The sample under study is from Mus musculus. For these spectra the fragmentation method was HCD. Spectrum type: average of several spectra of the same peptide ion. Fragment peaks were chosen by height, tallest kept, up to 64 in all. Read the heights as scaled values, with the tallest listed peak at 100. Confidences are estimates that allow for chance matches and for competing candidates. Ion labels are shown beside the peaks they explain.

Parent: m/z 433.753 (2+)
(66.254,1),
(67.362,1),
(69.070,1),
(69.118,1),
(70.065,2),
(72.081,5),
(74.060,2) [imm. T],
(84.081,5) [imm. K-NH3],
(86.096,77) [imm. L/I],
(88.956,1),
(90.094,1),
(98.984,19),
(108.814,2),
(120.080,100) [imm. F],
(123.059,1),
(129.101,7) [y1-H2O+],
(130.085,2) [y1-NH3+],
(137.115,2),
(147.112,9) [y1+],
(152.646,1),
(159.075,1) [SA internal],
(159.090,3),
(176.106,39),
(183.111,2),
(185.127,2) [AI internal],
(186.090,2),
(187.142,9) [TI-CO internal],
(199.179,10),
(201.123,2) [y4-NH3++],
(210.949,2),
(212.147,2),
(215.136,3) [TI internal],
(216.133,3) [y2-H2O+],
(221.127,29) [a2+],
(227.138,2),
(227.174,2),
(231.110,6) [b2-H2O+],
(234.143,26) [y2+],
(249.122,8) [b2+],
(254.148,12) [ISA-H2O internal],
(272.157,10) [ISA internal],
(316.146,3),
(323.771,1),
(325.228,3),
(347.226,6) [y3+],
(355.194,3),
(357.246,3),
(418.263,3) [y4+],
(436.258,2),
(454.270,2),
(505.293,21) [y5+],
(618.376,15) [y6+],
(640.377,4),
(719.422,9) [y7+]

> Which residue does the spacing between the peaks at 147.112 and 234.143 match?
For a gap of 87.031, the match is serine (S), with residue mass 87.032.

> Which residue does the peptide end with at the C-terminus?
Lysine, K.

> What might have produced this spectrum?
FTISAISK - 99%